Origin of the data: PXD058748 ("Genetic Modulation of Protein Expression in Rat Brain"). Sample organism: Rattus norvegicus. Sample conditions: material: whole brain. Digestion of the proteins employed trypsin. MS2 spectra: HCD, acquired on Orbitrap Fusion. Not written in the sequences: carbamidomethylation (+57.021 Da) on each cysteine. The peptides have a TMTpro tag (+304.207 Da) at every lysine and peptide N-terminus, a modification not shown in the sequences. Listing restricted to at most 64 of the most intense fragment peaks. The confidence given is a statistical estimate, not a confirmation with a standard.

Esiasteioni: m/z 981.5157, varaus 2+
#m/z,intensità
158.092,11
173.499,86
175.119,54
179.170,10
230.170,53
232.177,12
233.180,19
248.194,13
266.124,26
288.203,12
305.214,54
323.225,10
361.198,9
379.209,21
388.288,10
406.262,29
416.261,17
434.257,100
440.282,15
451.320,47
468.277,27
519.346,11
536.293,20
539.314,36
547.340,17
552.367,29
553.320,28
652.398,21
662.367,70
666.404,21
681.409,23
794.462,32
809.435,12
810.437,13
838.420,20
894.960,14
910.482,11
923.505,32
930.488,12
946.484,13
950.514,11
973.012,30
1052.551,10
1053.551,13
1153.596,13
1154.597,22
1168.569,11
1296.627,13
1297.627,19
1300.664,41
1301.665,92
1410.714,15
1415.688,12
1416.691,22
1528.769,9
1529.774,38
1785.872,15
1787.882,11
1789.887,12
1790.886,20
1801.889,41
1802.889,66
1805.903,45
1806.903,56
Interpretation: ELDFTEEQIHQIR
Reliability: 99%
Competing matches: n/a
Monoisotopic mass: 1961.0179 Da | Intensity explained: 41% | Cleavages seen: 12 of 12 | Order not fixed by the main ion series: none
Explained peaks:
175.12	y(1)
288.20	y(2)
416.26	y(3)
553.32	y(4)
666.40	y(5)
794.46	y(6)
923.51	y(7)
1052.55	y(8)
1153.60	y(9)
1300.66	y(10)
1415.69	y(11)
1528.77	y(12)
434.26	b(1)
547.34	b(2)
662.37	b(3)
809.44	b(4)
910.48	b(5)
1168.57	b(7)
1296.63	b(8)
158.09	y(1)-NH3
536.29	y(4)-NH3
406.26	a(1)
519.35	a(2)
379.21	QIH internal
305.21	tag ion
810.44	b(4) 13C
1297.63	b(8) 13C